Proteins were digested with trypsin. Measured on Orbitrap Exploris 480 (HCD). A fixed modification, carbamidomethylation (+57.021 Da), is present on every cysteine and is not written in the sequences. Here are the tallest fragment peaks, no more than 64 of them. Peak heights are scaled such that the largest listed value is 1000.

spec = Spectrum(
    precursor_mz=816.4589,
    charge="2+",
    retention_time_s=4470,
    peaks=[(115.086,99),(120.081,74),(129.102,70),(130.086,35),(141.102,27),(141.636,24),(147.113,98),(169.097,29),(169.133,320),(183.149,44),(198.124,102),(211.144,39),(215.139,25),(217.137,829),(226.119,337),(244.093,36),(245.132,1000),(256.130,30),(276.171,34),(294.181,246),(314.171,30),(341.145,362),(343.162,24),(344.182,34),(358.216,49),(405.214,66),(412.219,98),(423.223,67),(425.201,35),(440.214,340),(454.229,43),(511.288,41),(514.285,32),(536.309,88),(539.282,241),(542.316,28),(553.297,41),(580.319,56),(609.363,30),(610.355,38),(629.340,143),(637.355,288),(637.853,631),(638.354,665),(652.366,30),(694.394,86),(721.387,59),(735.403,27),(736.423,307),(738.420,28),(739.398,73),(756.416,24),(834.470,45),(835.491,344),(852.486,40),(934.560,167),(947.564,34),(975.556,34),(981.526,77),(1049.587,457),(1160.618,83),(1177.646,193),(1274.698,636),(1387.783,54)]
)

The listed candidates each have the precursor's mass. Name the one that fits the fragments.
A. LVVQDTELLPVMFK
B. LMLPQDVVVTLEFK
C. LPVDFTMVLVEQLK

Candidate B.

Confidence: 99%
Annotation:
- 147.113: y1 +K
- 294.181: y2 +F
- 423.223: y3 +E
- 536.309: y4 +L
- 637.355: y5 +T
- 736.423: y6 +V
- 835.491: y7 +V
- 934.560: y8 +V
- 1049.587: y9 +D
- 1177.646: y10 +Q
- 1274.698: y11 +P
- 637.853: y11(2+)
- 1387.783: y12 +L
- 694.394: y12(2+)
- 245.132: b2 +LM
- 358.216: b3 +L
- 129.102: y1-H2O
- 130.086: y1-NH3
- 276.171: y2-H2O
- 405.214: y3-H2O
- 1160.618: y10-NH3
- 580.319: y10-H2O(2+)
- 629.340: y11-NH3(2+)
- 217.137: a2
- 183.149: internal-LP-CO
- 198.124: internal-PQ-CO
- 211.144: internal-LP
- 215.139: internal-TL
- 226.119: internal-PQ
- 244.093: internal-QD
- 314.171: internal-DVV
- 341.145: internal-PQD
- 343.162: internal-QDV
- 344.182: internal-TLE
- 440.214: internal-PQDV
- 454.229: internal-LPQD
- 539.282: internal-PQDVV
- 638.354: internal-PQDVVV
- 120.081: imm F